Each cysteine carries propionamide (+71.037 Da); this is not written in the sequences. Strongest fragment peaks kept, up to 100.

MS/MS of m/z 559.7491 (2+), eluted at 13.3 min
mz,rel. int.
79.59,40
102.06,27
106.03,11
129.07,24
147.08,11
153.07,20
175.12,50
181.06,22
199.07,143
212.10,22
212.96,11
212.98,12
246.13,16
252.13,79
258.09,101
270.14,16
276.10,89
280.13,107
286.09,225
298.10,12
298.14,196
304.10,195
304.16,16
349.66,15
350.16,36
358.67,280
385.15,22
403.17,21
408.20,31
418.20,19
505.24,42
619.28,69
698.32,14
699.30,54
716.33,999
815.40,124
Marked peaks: y1 = 175.12; y2 = 304.16; y3 = 418.20; y4 = 505.24; y5 = 619.28; y6 = 716.33; y6++ = 358.67; y7 = 815.40; y7++ = 408.20; b2 = 304.10; b3 = 403.17; y6-H2O = 698.32; y6-NH3 = 699.30; y6-H2O++ = 349.66; y6-NH3++ = 350.16; b2-H2O = 286.09; b3-H2O = 385.15; a1 = 102.06; a2 = 276.10; int. PN = 212.10
Assignment: ECVPNSNER, probability 0.99
Modified residues: only the fixed ones
Molecular formula: C43H71N15O18S
Error: +1.3 ppm
Matched intensity: 74%
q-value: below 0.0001
From protein: Serotransferrin (TF, Q29443)
Species: Bos taurus

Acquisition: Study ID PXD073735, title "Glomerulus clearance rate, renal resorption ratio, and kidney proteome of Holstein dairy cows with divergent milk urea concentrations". The sample is from Bos taurus. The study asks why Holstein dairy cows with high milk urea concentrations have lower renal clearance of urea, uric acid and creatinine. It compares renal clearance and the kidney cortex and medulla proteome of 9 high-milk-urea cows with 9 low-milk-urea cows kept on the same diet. Sample details: strain: German Holstein; material: kidney cortex and medulla; medium: total mixed ration, 15% crude protein. Digestion was done with trypsin. Instrument of acquisition: Q Exactive HF.